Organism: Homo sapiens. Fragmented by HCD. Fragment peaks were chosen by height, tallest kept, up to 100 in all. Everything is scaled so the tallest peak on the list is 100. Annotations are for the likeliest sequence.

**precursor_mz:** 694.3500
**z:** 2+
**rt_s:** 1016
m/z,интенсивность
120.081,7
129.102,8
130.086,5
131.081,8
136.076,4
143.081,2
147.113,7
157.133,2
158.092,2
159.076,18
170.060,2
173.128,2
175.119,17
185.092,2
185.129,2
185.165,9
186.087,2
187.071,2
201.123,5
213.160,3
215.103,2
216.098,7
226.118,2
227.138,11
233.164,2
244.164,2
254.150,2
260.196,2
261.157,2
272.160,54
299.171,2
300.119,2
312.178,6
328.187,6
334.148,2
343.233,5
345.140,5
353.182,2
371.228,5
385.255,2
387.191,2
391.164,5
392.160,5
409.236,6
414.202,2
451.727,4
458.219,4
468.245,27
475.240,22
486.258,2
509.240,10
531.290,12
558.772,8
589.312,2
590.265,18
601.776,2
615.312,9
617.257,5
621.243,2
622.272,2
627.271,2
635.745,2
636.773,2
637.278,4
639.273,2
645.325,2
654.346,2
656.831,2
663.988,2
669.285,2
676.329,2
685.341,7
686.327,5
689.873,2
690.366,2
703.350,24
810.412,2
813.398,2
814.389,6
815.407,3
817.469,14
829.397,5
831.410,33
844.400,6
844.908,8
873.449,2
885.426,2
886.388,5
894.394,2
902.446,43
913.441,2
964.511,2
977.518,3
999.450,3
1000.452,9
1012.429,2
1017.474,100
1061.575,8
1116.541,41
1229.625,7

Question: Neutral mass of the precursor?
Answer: The m/z less the proton mass (1.00728), all multiplied by 2, is 1386.685 Da.

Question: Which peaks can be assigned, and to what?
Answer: 175.12 y1 +R; 312.18 y2 +H; 475.24 y3 +Y; 590.27 y4 +D; 703.35 y5 +L; 831.41 y6 +Q; 902.45 y7 +A; 451.73 y7++; 1017.47 y8 +D; 509.24 y8++; 1116.54 y9 +V; 558.77 y9++; 1229.63 y10 +L; 615.31 y10++; 159.08 b2 +SA; 272.16 b3 +L; 371.23 b4 +V; 486.26 b5 +D; 158.09 y1-NH3; 458.22 y3-NH3; 686.33 y5-NH3; 813.40 y6-H2O; 814.39 y6-NH3; 885.43 y7-NH3; 1000.45 y8-NH3; 254.15 b3-H2O; 468.25 b5-H2O; 131.08 a2; 244.16 a3; 343.23 a4; 157.13 AL-CO internal; 185.13 AL internal; 185.17 LV-CO internal; 187.07 DA internal; 213.16 LV internal; 215.10 VD internal; 328.19 LVD internal; 136.08 Y immonium

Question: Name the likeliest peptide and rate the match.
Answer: SALVDAQLDYHR (confident)